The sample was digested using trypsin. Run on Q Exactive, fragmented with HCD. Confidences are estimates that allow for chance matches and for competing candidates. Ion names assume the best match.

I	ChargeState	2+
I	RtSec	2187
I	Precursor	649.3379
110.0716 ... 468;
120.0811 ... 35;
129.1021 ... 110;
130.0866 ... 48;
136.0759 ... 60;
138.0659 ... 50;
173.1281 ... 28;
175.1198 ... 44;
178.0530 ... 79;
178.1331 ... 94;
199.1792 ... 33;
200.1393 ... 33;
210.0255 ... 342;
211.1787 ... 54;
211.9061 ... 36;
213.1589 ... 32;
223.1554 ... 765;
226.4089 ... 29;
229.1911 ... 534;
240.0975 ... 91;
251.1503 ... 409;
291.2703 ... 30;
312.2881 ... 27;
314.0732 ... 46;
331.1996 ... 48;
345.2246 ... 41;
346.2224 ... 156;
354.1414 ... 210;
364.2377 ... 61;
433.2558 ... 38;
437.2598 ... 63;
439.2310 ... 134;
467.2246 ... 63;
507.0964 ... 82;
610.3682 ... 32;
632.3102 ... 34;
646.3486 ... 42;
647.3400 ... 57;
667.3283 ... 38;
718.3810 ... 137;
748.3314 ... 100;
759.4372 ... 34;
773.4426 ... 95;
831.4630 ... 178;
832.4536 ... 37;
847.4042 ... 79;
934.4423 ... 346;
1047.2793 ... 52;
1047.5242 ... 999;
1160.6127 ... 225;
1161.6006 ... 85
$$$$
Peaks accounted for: 175.1198 -> y1; 345.2246 -> y3; 748.3314 -> y6; 847.4042 -> y7; 934.4423 -> y8; 1047.5242 -> y9; 1160.6127 -> y10; 251.1503 -> b2; 364.2377 -> b3; 346.2224 -> b3-H2O; 433.2558 -> b4-H2O; 223.1554 -> a2; 110.0716 -> immonium H
Putative peptide: HIISVC(cam)NEIGR
Estimated probability: 0.99
Formula: C54H92N18O17S; Mass error: +0.3 ppm; Explained intensity: 54%; Bond coverage: 7 of 10; Order not shown by the fragments: C6-E8, I9-G10